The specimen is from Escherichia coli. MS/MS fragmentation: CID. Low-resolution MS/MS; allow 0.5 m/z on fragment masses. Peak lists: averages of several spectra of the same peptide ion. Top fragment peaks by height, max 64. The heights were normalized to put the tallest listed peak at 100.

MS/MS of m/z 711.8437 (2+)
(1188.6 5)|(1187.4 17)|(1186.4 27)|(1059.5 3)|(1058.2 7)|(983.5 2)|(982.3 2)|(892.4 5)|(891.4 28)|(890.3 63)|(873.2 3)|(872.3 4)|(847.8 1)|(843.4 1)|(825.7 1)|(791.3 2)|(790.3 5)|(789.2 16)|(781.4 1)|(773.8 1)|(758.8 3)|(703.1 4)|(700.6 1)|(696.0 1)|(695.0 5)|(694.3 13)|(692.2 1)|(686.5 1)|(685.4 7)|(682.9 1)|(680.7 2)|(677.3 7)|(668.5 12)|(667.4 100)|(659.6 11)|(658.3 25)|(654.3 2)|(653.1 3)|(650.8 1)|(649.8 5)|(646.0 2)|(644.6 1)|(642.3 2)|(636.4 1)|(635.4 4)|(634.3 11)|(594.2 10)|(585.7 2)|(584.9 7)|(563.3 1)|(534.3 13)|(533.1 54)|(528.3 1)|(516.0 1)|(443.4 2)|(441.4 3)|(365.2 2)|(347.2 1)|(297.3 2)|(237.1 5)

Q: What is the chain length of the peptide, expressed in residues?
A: It has 13 residues.

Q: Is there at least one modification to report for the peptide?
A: Modifications to report: none.

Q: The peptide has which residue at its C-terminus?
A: A, that is, alanine.

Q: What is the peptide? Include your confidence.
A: HFGVSNFTPAQFA [high, 99%]

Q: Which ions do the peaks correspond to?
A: y2 237.1, y3 365.2, y5 533.1, y6 634.3, y9 982.3, b7 789.2, b8 890.3, b11 1186.4, b12++ 667.4, b8-H2O 872.3, b12-H2O++ 658.3, y6 M+1 635.4, b7 M+1 790.3, b8 M+1 891.4, b11 M+1 1187.4

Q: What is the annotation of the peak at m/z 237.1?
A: The ion y2 accounts for m/z 237.1: the last 2 residues (FA), charge 1+.